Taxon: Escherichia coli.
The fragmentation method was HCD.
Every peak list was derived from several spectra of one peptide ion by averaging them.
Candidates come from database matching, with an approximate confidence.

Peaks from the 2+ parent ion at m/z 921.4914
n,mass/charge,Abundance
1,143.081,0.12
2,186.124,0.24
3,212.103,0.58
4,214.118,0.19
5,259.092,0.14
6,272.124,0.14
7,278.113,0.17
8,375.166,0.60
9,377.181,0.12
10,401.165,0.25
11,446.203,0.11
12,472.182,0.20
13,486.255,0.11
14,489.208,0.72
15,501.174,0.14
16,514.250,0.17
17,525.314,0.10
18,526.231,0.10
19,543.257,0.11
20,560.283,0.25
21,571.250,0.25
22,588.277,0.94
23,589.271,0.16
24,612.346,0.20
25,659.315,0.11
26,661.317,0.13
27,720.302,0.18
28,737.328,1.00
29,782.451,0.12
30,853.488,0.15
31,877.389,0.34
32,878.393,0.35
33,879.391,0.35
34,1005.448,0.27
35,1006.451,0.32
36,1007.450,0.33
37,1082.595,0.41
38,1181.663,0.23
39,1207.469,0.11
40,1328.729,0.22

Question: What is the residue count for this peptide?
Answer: 17 amino acid residues.

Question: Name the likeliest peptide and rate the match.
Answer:
1. AAEELFVTQAAVSHQIK, probability 0.99

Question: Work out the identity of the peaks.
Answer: 525.314 is y4, 612.346 is y5, 782.451 is y7, 853.488 is y8, 1082.595 is y10, 1181.663 is y11, 1328.729 is y12, 143.081 is b2, 272.124 is b3, 401.165 is b4, 514.250 is b5, 661.317 is b6, 486.255 is a5

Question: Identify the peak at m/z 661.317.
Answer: The identity of the m/z 661.317 peak is b6: the first 6 residues (AAEELF), charge 1+.

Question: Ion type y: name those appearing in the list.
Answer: y4, y5, y7, y8, y10, y11 and y12.

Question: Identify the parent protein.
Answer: Glycine cleavage system transcriptional activator (gcvA, P0A9F6), residues 26 to 42.